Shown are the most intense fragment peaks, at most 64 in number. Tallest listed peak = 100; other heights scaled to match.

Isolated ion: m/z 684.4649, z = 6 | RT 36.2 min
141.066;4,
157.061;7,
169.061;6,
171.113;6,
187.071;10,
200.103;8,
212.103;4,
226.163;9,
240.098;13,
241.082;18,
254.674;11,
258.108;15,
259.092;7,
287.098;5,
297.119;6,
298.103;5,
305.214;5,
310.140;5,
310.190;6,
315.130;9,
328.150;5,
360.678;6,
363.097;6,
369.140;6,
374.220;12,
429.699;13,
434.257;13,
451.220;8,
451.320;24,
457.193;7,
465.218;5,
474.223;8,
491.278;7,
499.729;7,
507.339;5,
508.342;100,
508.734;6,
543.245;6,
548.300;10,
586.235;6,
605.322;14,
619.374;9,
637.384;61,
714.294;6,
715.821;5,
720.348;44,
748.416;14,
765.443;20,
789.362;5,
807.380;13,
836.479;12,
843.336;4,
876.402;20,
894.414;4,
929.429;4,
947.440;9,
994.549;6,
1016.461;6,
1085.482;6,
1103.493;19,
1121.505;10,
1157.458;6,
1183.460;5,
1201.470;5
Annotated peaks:
- y1, 451.320
- y1(2+), 226.163
- y2, 508.342
- y2(2+), 254.674
- y3, 637.384
- y4, 765.443
- y5, 836.479
- y7, 994.549
- b1, 434.257
- b2, 491.278
- b3, 548.300
- b4, 605.322
- b5, 720.348
- b6, 807.380
- b7, 894.414
- y3-H2O, 619.374
- y3-H2O(2+), 310.190
- y4-NH3, 748.416
- y4-H2O(2+), 374.220
- b6-H2O, 789.362
- b7-H2O, 876.402
- b8-H2O, 947.440
- b10-H3PO4, 1121.505
- b10-H2O, 1201.470
- int. GE-H2O, 169.061
- int. IG, 171.113
- int. GE, 187.071
- int. AQ, 200.103
- int. EQ-H2O, 240.098
- int. EE-H2O, 241.082
- int. EQ, 258.108
- int. EE, 259.092
- int. GGGD, 287.098
- int. EQG-H2O, 297.119
- int. PTE-H2O, 310.140
- int. EQG, 315.130
- int. PTE, 328.150
- int. C(+57.02)SD, 363.097
- int. PTEE, 457.193
- int. PTEEE, 586.235
- int. PTEEEQ, 714.294
- tag ion, 305.214
Hits:
* (+304.21)-EGGGDSSASS(+79.97)PTEEEQEQGEIGAC(+57.02)SDEGTAQEGK(+304.21), 45%
* (+304.21)-EGGGDSSAS(+79.97)SPTEEEQEQGEIGAC(+57.02)SDEGTAQEGK(+304.21), 20%
* (+304.21)-EGGGDSS(+79.97)ASSPTEEEQEQGEIGAC(+57.02)SDEGTAQEGK(+304.21), 15%
Positional isomers that this scan does not fully resolve.
Protein's organism: Homo sapiens
Precursor neutral mass: 4100.746 Da

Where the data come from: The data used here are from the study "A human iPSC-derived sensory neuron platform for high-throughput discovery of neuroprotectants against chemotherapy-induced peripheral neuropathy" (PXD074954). The biological material was derived from Homo sapiens. The sample: run type: fraction series; extract: Fe-NTA phosphopeptide enrichment; fraction: 5. The peptides result from digestion with trypsin. Acquisition: HCD on Orbitrap Ascend.